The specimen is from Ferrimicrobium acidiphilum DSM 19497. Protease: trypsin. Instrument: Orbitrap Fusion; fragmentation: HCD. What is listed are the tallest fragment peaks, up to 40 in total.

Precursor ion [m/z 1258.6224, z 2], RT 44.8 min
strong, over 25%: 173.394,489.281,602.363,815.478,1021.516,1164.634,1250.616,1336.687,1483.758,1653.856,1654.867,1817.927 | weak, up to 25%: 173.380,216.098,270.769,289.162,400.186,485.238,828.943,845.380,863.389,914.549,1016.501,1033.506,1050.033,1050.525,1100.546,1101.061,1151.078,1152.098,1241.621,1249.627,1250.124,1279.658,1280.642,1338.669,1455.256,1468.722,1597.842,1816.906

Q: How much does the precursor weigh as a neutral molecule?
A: It is 2515.230 Da, since (m/z − 1.00728) × 2 gives that value.

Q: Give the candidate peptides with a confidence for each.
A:
#1 SQTTGPQYGIFGDSYVNVLSLNR (very high)

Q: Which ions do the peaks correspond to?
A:
289.162,y2
489.281,y4
602.363,y5
815.478,y7
914.549,y8
1164.634,y10
1279.658,y11
1336.687,y12
1483.758,y13
1653.856,y15
1816.906,y16
1021.516,y18(2+)
1050.033,y19(2+)
1100.546,y20(2+)
1151.078,y21(2+)
216.098,b2
863.389,b8
1033.506,b10
400.186,b4-H2O
845.380,b8-H2O
1249.627,precursor-H2O(2+)
1250.124,precursor-NH3(2+)
1250.616,precursor-NH3(2+) isotope
1654.867,y15 isotope

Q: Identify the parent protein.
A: Potassium-transporting ATPase C chain (kdpC2, A0A0D8FTZ4), residues 148 to 170.